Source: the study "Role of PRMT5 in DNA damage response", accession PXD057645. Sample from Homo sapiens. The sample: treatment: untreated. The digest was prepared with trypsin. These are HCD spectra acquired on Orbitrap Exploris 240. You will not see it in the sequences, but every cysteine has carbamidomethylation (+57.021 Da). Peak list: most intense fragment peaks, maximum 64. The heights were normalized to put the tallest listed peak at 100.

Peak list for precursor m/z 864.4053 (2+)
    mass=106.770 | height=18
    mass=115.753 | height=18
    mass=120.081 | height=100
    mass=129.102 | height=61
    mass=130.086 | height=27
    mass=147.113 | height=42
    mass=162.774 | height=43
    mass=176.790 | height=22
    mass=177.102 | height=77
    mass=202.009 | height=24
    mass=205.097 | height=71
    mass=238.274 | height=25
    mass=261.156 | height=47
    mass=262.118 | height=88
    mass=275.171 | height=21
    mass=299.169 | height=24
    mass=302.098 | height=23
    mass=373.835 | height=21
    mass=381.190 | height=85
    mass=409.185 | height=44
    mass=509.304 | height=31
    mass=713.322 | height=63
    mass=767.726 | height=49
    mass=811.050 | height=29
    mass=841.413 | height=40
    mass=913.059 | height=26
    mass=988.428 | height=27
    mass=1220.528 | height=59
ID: GFGFVSYEKHEDANK, 99%
Molecular formula: C78H110N20O25
Calculated monoisotopic mass: 1726.7951 Da
Precursor error: +0.5 ppm
Intensity explained: 62%
Protein match: Polyadenylate-binding protein 4 (PABPC4, Q13310)
Location: 232-246
Species: Homo sapiens
Stretches of unproven order: G1-F2, V5-E8, H10-A13
Fragment matches: immonium F 120.081, y1-H2O+ 129.102, y1-NH3+ 130.086, y1+ 147.113, a2+ 177.102, b2+ 205.097, y2+ 261.156, b3+ 262.118, a4+ 381.190, b4+ 409.185, y6+ 713.322, y7+ 841.413